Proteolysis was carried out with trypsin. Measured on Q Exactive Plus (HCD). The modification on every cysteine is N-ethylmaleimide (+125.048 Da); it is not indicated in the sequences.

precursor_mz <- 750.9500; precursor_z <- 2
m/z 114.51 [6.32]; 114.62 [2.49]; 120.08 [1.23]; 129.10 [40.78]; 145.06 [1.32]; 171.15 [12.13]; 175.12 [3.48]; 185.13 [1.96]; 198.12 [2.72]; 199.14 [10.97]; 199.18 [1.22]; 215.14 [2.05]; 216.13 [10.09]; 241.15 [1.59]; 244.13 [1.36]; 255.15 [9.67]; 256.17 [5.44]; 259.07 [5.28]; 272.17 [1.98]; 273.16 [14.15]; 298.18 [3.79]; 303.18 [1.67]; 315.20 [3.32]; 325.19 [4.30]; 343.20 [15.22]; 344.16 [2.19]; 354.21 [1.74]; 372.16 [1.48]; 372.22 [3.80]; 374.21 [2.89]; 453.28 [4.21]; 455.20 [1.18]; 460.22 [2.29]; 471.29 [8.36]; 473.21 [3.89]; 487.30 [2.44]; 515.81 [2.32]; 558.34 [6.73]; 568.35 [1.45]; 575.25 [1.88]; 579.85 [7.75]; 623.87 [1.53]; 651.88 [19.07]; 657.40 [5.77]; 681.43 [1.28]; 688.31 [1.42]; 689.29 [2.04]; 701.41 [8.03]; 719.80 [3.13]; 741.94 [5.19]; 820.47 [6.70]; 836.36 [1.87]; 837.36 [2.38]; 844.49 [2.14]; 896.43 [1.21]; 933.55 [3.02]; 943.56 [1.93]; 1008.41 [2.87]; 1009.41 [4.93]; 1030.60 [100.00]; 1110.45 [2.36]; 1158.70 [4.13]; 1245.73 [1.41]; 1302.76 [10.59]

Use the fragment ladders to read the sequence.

The precursor sits at m/z 750.9500 with charge 2+, so the neutral mass is 1499.885 Da.

Reading the y ions from the C-terminus, with water plus a proton (19.018) as the start:
y1 175.12: +156.10 = R
y2 303.18: +128.06 = Q
y3 374.21: +71.03 = A
y4 487.30: +113.09 = L/I
y5 558.34: +71.04 = A
y6 657.40: +99.06 = V
y7 820.47: +163.07 = Y
y8 933.55: +113.08 = L/I
y9 1030.60: +97.05 = P
y10 1158.70: +128.10 = K
y11 1245.73: +87.03 = S
y12 1302.76: +57.03 = G
Last y ion to MH+: 198.13 = perhaps V + V

b ladder as read from the N-terminus, with a proton (1.007) as the base:
b2 199.14: +198.13 = perhaps V + V
b3 256.17: +57.03 = G
b4 343.20: +87.03 = S
b5 471.29: +128.09 = K
b6 568.35: +97.06 = P
b7 681.43: +113.08 = L/I
b8 844.49: +163.06 = Y
b9 943.56: +99.07 = V

Partial sequence: (198.13 Da)GSKPLYVALAQR. Read L as L or I.

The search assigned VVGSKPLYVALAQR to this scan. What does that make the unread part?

198.13: VV, 198.137 by calculation
Total: 1499.882 Da calculated, 1499.885 Da from the precursor.

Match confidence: 0.99
What each peak is: 145.06 internal-GS | 171.15 a2 | 175.12 y1 | 185.13 internal-AL | 198.12 internal-SK-18 | 199.14 b2 | 216.13 internal-SK | 244.13 internal-VGS | 255.15 internal-GSK-18 | 256.17 b3 | 273.16 internal-GSK | 303.18 y2 | 315.20 a4 | 325.19 b4-18 | 343.20 b4 | 372.22 internal-VGSK | 374.21 y3 | 453.28 b5-18 | 471.29 b5 | 487.30 y4 | 515.81 y9^2 | 558.34 y5 | 568.35 b6 | 579.85 y10^2 | 651.88 y12^2 | 657.40 y6 | 681.43 b7 | 701.41 y13^2 | 741.94 prec-18^2 | 820.47 y7 | 844.49 b8 | 933.55 y8 | 943.56 b9 | 1030.60 y9 | 1158.70 y10 | 1245.73 y11 | 1302.76 y12